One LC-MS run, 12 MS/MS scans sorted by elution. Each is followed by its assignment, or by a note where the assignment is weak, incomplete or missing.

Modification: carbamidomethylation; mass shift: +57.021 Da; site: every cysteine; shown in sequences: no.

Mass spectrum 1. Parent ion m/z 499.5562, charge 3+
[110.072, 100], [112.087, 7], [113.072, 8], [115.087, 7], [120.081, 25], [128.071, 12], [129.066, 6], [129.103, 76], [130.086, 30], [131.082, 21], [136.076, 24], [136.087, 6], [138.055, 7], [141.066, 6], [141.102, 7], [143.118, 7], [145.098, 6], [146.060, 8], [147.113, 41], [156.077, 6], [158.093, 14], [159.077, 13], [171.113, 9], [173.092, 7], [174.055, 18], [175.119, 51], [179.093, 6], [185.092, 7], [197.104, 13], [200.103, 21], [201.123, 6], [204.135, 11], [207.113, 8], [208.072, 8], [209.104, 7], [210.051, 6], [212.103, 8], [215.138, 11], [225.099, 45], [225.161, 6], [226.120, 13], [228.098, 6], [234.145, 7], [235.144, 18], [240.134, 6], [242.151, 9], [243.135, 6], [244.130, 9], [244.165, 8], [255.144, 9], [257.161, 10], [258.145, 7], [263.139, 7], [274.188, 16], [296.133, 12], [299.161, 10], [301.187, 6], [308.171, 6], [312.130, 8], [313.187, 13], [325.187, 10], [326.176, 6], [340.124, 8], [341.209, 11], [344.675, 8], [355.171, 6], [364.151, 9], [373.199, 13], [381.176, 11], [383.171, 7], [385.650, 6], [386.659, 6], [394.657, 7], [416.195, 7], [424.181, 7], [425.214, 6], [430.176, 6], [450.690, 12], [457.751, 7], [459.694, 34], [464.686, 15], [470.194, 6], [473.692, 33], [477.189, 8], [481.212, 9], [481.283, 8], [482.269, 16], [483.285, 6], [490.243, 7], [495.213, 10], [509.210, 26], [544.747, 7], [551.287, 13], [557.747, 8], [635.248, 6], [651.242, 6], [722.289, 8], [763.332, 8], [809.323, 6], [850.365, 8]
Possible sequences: unassigned

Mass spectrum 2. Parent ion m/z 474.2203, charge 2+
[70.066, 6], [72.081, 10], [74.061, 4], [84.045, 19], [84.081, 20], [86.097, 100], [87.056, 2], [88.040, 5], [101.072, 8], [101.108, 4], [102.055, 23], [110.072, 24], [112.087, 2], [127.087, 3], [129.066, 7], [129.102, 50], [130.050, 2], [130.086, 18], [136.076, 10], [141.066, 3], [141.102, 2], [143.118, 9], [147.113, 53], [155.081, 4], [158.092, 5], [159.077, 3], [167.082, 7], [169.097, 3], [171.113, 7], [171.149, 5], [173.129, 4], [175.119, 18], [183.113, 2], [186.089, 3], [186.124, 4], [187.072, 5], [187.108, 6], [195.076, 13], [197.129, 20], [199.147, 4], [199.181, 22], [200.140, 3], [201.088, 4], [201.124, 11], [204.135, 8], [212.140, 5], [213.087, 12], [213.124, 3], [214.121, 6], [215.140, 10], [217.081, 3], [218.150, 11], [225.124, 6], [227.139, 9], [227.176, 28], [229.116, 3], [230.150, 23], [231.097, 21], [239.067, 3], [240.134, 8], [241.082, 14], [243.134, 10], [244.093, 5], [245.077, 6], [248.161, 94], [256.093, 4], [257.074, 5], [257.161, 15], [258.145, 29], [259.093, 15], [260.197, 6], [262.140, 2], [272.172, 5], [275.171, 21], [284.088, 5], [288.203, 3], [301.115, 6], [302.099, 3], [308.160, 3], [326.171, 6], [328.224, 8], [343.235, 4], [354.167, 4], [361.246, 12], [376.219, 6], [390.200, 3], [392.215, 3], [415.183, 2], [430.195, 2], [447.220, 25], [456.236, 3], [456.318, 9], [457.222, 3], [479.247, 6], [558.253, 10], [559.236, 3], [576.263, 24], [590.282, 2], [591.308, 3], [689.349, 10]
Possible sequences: {"EEIEGDQK": "98%"}
Residues the ladder does not order: none
Assignments: 84.045: imm. E-H2O | 84.081: imm. K-NH3 | 86.097: imm. L/I | 88.040: imm. D | 101.072: imm. Q | 101.108: imm. K | 102.055: a1 | 129.102: y1-H2O | 130.086: y1-NH3 | 147.113: y1 | 231.097: a2 | 241.082: b2-H2O | 257.161: y2-H2O | 258.145: y2-NH3 | 259.093: b2 | 275.171: y2 | 284.088: internal EGD-H2O | 301.115: internal GDQ | 302.099: internal EGD | 354.167: b3-H2O | 390.200: y3 | 415.183: internal IEGD | 430.195: y4-NH3 | 447.220: y4 | 558.253: y5-H2O | 559.236: y5-NH3 | 576.263: y5 | 689.349: y6

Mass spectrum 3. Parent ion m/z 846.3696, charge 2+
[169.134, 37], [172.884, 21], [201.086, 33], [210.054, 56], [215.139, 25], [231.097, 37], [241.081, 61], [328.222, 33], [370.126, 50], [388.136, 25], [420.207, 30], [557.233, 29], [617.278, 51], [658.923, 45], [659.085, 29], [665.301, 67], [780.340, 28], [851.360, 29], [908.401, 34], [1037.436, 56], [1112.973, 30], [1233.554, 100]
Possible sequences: {"EEEAPVEGADGEGTSSK": "90%"}
Residues the ladder does not order: P5-V6, G11-K17
Assignments: 201.086: internal EA | 231.097: a2 | 241.081: b2-H2O | 370.126: b3-H2O | 388.136: b3 | 617.278: y13^2 | 665.301: y7 | 780.340: y8 | 851.360: y9 | 908.401: y10 | 1037.436: y11 | 1233.554: y13

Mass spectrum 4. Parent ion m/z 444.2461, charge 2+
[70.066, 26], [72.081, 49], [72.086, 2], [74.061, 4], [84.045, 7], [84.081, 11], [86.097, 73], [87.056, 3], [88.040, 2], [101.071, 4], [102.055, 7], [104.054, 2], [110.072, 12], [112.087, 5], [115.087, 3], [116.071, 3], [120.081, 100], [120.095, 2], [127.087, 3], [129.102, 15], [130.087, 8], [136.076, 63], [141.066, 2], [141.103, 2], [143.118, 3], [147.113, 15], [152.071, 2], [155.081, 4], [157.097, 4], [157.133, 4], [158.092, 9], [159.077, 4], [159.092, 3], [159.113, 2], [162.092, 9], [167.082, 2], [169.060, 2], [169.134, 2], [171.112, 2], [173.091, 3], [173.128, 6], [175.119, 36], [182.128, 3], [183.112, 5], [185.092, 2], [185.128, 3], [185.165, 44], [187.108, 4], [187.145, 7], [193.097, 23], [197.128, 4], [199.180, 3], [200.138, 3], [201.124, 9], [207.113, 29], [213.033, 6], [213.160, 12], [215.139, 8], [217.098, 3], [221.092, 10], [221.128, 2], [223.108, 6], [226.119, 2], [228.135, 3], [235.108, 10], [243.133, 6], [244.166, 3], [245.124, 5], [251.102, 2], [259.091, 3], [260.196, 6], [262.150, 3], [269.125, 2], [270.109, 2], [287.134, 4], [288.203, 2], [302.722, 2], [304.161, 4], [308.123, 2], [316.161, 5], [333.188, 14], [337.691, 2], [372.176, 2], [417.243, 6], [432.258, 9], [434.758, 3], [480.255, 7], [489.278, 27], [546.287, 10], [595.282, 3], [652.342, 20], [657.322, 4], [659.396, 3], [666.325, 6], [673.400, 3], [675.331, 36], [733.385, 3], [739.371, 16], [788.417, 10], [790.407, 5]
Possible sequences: {"VLEEIER": "45%", "VLEELER": "45%", "LVELEER": "5%"}
Assignments, taking the likeliest candidate: 72.081: imm. V | 84.045: imm. E-H2O | 86.097: imm. L/I | 102.055: imm. E | 112.087: imm. R-NH3 | 158.092: y1-NH3 | 175.119: y1 | 185.165: a2 | 213.160: b2 | 287.134: y2-NH3 | 304.161: y2 | 372.176: internal LEE | 417.243: y3 | 546.287: y4 | 657.322: y5-H2O | 675.331: y5 | 788.417: y6
Probable co-eluting peptide: FSYGVASR/2 at m/z 443.73, with 235.108: b2 | 262.150: y2 | 333.188: y3 | 432.258: y4 | 489.278: y5 | 652.342: y6 | 739.371: y7

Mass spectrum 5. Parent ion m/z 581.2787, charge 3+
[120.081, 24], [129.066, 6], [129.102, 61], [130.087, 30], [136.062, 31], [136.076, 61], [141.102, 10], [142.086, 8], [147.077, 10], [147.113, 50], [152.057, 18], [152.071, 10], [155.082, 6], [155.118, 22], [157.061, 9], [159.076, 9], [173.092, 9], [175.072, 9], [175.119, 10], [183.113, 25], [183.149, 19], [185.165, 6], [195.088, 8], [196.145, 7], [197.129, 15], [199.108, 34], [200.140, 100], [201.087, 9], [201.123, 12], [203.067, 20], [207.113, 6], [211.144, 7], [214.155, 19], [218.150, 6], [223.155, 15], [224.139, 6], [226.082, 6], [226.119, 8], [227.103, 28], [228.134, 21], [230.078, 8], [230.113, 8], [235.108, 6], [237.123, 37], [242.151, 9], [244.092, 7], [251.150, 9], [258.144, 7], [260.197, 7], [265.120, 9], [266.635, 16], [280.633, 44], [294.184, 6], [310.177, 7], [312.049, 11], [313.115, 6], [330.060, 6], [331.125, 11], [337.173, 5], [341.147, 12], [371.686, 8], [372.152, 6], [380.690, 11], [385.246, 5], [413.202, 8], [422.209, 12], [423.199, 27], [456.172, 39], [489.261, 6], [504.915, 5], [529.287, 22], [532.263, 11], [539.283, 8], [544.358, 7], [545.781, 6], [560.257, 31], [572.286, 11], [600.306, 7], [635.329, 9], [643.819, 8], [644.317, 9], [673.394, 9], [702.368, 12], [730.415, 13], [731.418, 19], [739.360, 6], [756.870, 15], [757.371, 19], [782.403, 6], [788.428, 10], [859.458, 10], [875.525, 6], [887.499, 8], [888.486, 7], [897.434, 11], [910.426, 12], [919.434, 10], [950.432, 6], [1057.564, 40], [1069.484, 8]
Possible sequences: none found

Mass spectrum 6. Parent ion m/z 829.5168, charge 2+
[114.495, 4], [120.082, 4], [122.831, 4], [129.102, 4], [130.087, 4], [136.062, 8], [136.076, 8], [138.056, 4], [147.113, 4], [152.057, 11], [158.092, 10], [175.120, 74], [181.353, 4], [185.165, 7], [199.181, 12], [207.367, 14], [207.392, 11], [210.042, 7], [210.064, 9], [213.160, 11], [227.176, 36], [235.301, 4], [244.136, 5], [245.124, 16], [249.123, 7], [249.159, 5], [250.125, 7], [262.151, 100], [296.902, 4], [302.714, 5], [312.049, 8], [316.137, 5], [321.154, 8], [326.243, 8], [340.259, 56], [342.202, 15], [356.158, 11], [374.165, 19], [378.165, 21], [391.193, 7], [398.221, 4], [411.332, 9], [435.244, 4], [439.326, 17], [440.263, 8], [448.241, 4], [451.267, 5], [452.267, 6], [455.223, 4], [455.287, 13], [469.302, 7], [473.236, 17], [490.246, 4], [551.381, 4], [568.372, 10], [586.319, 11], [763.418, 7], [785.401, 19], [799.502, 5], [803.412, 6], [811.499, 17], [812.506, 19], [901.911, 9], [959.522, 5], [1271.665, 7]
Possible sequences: none found

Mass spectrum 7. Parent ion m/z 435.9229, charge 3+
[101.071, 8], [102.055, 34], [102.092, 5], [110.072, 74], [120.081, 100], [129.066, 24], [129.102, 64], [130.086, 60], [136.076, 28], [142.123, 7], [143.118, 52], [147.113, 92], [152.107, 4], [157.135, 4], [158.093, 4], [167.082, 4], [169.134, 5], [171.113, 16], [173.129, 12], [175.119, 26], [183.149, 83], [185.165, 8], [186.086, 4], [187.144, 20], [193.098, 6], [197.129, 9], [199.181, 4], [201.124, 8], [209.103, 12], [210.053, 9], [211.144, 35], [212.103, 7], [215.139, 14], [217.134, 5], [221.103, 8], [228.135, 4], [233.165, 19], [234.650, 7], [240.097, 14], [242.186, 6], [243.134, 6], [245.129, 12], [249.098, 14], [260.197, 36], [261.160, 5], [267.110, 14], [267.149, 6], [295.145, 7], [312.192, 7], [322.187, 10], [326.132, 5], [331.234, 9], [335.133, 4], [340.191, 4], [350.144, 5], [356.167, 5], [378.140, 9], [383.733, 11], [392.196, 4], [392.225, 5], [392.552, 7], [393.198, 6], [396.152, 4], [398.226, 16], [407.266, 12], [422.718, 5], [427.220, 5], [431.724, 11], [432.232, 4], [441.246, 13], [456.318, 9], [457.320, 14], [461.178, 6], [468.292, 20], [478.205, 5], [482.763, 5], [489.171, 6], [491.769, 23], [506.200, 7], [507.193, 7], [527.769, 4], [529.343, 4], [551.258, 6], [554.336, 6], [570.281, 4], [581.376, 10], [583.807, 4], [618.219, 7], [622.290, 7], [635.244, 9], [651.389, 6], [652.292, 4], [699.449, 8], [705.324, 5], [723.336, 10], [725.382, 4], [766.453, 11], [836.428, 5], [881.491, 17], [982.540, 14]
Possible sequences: no confident match

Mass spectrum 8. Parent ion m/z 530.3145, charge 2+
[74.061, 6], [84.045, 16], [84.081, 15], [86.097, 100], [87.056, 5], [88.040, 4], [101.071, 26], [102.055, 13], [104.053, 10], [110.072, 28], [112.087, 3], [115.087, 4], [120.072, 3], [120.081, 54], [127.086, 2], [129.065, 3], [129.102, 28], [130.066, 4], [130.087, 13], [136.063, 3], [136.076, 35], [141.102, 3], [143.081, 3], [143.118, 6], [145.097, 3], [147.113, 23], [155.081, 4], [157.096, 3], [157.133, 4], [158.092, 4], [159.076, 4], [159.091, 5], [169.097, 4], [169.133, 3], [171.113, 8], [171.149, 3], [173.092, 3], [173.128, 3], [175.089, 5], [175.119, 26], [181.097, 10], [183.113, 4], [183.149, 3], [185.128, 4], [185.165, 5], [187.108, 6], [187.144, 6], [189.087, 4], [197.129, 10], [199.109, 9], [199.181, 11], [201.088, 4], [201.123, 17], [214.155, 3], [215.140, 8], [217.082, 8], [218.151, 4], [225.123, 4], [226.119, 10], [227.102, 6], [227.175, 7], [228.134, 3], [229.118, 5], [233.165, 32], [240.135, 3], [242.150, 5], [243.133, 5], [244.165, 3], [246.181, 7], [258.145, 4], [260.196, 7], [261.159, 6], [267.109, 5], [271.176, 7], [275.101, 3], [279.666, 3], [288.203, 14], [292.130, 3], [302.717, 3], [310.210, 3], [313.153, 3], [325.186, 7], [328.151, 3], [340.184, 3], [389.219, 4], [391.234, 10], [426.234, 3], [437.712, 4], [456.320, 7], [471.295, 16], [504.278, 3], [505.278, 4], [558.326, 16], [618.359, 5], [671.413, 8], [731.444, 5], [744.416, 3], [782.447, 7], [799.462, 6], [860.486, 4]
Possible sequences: {"FLQISPQVK": "85%"}
Residues the ladder does not order: F1-L2, P6-Q7
Assignments: 84.045: imm. Q-NH3 | 84.081: imm. K-NH3 | 86.097: imm. L/I | 101.071: imm. Q | 120.081: imm. F | 129.102: y1-H2O | 130.087: y1-NH3 | 147.113: y1 | 233.165: a2 | 246.181: y2 | 261.159: b2 | 279.666: y5^2 | 313.153: internal SPQ | 325.186: internal PQV | 389.219: b3 | 391.234: y7-H2O^2 | 426.234: internal QISP | 471.295: y4 | 558.326: y5 | 671.413: y6 | 782.447: y7-NH3 | 799.462: y7

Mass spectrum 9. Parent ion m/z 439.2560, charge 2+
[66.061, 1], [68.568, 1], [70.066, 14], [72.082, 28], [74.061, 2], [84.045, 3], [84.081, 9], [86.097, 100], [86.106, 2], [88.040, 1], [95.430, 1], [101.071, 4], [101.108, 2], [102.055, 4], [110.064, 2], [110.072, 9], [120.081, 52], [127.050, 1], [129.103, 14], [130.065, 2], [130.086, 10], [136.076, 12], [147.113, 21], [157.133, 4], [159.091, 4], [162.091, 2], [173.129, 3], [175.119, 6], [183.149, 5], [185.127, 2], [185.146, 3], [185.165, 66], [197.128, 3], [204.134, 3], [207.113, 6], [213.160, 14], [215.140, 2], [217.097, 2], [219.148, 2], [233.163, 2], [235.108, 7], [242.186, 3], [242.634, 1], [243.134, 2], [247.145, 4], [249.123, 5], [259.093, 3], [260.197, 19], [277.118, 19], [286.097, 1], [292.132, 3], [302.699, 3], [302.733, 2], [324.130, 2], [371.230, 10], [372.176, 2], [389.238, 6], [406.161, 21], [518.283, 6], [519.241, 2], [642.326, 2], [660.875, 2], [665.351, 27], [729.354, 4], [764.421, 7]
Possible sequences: {"LVFEELK": "95%"}
Residues the ladder does not order: none
Assignments: 72.082: imm. V | 84.045: imm. E-H2O | 84.081: imm. K-NH3 | 86.097: imm. L/I | 101.108: imm. K | 102.055: imm. E | 120.081: imm. F | 129.103: y1-H2O | 130.086: y1-NH3 | 147.113: y1 | 185.165: a2 | 213.160: b2 | 215.140: internal EL-CO | 219.148: internal VF-CO | 242.186: y2-H2O | 243.134: internal EL | 247.145: internal VF | 249.123: internal FE-CO | 259.093: internal EE | 260.197: y2 | 277.118: internal FE | 371.230: y3-H2O | 372.176: internal EEL | 389.238: y3 | 406.161: internal FEE | 518.283: y4 | 665.351: y5 | 764.421: y6

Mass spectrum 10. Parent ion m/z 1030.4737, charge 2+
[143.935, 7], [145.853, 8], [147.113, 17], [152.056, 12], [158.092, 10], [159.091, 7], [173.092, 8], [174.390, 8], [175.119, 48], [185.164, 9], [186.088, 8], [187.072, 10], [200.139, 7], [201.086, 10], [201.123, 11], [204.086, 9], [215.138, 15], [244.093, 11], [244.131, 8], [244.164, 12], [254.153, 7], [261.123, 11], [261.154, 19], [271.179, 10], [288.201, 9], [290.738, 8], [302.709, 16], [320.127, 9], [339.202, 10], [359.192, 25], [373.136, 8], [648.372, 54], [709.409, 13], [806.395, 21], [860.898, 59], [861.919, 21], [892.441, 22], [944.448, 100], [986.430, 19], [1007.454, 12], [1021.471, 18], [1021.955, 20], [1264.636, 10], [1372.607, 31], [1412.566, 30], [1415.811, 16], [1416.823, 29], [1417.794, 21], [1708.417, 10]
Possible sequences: {"GDFEWYVRDEDTASTIR": "98%"}
Residues the ladder does not order: G1-D2, W5-R8, E10-D11, T12-T15
Assignments: 158.092: y1-NH3 | 159.091: imm. W | 173.092: internal TA | 175.119: y1 | 215.138: internal TI | 271.179: y2-NH3 | 288.201: y2 | 320.127: b3 | 648.372: y6 | 806.395: y13^2 | 861.919: y14-H2O^2 | 892.441: y8 | 944.448: y15^2 | 1007.454: y9 | 1021.471: prec-H2O^2 | 1021.955: prec-NH3^2 | 1412.566: b11

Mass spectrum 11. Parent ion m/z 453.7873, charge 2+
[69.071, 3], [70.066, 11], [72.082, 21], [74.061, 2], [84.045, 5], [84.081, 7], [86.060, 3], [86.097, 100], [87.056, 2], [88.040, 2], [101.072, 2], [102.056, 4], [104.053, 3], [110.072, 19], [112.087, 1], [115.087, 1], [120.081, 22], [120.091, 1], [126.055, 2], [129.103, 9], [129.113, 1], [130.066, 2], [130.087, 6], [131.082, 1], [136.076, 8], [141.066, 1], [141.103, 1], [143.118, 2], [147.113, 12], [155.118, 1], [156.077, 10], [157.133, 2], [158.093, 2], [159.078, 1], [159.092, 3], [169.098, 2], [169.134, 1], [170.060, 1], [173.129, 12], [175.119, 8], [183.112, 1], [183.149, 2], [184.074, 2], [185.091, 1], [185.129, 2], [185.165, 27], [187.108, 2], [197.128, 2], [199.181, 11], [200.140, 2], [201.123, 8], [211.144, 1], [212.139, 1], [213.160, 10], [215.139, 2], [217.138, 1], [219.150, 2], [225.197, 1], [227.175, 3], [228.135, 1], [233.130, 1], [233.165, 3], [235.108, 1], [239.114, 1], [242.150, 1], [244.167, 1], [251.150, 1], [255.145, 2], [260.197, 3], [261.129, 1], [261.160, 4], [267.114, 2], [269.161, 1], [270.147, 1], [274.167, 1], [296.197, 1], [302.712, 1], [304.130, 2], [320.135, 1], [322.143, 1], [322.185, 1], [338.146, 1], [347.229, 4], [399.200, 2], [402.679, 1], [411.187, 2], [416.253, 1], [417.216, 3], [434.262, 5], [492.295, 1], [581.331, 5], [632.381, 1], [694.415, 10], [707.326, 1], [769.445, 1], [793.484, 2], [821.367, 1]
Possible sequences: {"IVLFSSLK": "98%"}
Residues the ladder does not order: none
Assignments: 72.082: imm. V | 84.081: imm. K-NH3 | 86.097: imm. L/I | 120.081: imm. F | 129.103: y1-H2O | 130.087: y1-NH3 | 147.113: y1 | 173.129: internal SL-CO | 183.112: internal SL-H2O | 185.165: a2 | 201.123: internal SL | 213.160: b2 | 233.165: internal LF-CO | 235.108: internal FS | 260.197: y2 | 261.160: internal LF | 347.229: y3 | 416.253: y4-H2O | 434.262: y4 | 581.331: y5 | 694.415: y6 | 793.484: y7

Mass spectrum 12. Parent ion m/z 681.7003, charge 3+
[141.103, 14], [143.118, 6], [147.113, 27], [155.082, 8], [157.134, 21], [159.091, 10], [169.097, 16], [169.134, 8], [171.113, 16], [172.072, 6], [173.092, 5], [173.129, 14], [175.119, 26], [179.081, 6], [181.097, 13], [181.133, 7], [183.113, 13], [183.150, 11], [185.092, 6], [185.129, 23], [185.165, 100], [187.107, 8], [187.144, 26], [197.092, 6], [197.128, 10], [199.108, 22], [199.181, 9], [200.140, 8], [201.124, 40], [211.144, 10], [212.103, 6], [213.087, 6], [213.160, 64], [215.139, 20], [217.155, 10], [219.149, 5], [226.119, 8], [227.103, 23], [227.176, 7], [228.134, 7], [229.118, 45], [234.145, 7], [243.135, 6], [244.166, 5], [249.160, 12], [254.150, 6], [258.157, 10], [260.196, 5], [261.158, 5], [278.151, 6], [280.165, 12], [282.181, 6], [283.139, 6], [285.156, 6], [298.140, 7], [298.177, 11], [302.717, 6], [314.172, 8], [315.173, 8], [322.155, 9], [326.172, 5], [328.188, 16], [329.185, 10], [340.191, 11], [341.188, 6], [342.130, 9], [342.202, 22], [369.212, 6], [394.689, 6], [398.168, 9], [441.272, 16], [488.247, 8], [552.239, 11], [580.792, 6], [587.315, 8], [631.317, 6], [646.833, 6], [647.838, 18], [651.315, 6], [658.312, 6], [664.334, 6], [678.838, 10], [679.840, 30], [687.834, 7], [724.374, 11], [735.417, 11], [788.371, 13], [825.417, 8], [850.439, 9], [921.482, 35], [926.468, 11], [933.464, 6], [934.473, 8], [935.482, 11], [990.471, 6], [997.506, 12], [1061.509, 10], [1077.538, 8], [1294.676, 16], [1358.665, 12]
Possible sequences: none found

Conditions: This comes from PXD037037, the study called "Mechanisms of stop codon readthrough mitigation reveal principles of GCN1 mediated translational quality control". The study covers Caenorhabditis elegans and Homo sapiens. The protease here was trypsin. Mass spectrometer Q Exactive HF, fragmentation HCD.